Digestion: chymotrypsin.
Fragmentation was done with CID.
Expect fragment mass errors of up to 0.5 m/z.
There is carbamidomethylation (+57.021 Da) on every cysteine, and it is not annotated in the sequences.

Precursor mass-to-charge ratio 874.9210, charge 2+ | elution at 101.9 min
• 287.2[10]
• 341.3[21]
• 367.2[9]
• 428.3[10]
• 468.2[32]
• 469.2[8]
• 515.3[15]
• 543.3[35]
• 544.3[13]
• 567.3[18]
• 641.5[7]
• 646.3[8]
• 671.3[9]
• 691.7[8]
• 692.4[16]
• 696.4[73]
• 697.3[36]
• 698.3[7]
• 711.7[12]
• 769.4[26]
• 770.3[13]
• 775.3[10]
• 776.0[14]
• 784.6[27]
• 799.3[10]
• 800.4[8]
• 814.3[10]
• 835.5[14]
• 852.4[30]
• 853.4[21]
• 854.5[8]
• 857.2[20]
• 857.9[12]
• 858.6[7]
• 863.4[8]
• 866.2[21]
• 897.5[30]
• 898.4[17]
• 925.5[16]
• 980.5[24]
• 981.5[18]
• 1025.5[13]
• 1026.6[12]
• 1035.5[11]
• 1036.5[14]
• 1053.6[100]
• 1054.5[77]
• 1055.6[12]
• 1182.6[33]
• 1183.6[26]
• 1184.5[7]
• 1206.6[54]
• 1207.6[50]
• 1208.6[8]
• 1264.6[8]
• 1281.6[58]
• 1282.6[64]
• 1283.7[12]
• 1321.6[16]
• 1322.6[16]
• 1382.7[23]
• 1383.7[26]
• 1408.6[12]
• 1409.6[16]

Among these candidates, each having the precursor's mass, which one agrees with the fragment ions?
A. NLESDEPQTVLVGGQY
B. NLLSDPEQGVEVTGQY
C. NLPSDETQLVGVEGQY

Select B (NLLSDPEQGVEVTGQY).

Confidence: firm
Peaks accounted for:
* 1053.6 = b10
* 1054.5 = b10 13C
* 696.4 = y6
* 1281.6 = b12
* 1206.6 = y11
* 1207.6 = y11 13C
* 697.3 = y6 13C
* 543.3 = b5
* 1182.6 = b11
* 468.2 = y4
* 852.4 = y8
* 897.5 = b8
* 769.4 = b7
* 1183.6 = b11 13C
* 980.5 = y9
* 1382.7 = b13
* 866.2 = prec-H2O^2
* 341.3 = b3
* 853.4 = y8 13C
* 981.5 = y9 13C
* 567.3 = y5
* 898.4 = b8 13C
* 1322.6 = y12 13C
* 1321.6 = y12
* 515.3 = a5
* 1036.5 = b10-NH3
* 544.3 = b5 13C
* 770.3 = b7 13C
* 1408.6 = y13
* 1035.5 = b10-H2O
* 428.3 = b4
* 367.2 = y3
* 1264.6 = b12-NH3
* 469.2 = y4 13C